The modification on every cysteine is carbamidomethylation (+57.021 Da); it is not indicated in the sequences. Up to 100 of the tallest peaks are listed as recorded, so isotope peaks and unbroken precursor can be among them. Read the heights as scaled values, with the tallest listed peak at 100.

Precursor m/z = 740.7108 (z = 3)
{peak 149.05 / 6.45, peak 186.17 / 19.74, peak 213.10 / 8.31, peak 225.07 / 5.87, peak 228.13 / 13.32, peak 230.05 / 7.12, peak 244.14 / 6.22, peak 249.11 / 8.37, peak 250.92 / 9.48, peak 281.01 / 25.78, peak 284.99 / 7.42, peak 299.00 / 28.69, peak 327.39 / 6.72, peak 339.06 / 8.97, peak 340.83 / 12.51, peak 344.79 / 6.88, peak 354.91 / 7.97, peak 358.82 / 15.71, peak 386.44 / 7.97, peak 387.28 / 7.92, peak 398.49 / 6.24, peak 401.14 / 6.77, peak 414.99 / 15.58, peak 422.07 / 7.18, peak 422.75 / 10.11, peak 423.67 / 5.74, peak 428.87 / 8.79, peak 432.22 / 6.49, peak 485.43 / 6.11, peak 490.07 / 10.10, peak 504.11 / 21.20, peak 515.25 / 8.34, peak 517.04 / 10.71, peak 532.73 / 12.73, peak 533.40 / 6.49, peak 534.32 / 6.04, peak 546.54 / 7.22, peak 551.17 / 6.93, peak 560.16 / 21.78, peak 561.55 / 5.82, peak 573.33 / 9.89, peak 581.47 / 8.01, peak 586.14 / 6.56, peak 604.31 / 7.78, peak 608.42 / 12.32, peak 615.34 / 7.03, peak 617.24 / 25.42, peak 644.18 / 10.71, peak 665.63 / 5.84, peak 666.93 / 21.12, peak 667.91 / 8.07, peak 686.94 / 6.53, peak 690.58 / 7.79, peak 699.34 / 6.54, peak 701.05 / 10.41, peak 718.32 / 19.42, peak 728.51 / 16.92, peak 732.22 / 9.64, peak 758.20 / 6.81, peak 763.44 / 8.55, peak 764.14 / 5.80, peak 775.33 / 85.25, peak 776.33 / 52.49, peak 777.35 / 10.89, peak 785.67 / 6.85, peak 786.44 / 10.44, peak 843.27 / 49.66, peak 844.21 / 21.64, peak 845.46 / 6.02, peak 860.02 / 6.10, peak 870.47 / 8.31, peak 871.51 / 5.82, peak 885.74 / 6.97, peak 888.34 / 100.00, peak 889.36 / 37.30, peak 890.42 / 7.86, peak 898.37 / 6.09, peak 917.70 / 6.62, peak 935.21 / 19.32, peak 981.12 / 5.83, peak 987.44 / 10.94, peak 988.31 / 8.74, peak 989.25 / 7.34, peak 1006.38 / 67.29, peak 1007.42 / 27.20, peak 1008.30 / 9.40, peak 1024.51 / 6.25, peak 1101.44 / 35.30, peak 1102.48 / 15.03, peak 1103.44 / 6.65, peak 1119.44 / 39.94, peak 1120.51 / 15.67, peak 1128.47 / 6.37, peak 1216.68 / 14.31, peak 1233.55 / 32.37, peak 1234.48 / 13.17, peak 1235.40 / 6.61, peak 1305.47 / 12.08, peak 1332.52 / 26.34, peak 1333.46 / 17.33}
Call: LRDTIEDYLNVIGNAEQEK
Certainty: 0.99
Molecular formula: C95H154N26O35
Theoretical neutral mass: 2219.1070 Da
Precursor error: +1.6 ppm
Protein match: Pyruvate:ferredoxin oxidoreductase (nifJ, E8RK87)
Species: Filifactor alocis
Observed mass: 2219.111 Da
Stretches of unproven order: L1-D7, A15-K19
Annotation: b7++ at 422.07; b8++ at 504.11; y4-H2O at 515.25; b9++ at 560.16; y5-H2O at 586.14; y5 at 604.31; b10++ at 617.24; b11++ at 666.93; y6 at 718.32; y7-NH3 at 758.20; y7 at 775.33; y7 iso1 at 776.33; b7 at 843.27; b7 iso1 at 844.21; y8 at 888.34; y8 iso1 at 889.36; y9 at 987.44; y9 iso1 at 988.31; b8 at 1006.38; b8 iso1 at 1007.42; y10 at 1101.44; y10 iso1 at 1102.48; b9 at 1119.44; b9 iso1 at 1120.51; b10 at 1233.55; b10 iso1 at 1234.48; b11 at 1332.52; b11 iso1 at 1333.46

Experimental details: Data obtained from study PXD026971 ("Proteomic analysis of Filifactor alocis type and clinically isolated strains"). Sample: Filifactor alocis. The sample: material: cells; medium: fastidious anaerobe agar; time: 3 days; extract: tryptic digest (PreOmics iST). Proteins were proteolysed with trypsin. The spectra come from Orbitrap Fusion, and fragmentation was by HCD. The fragment scans are low resolution (about ±0.5 m/z).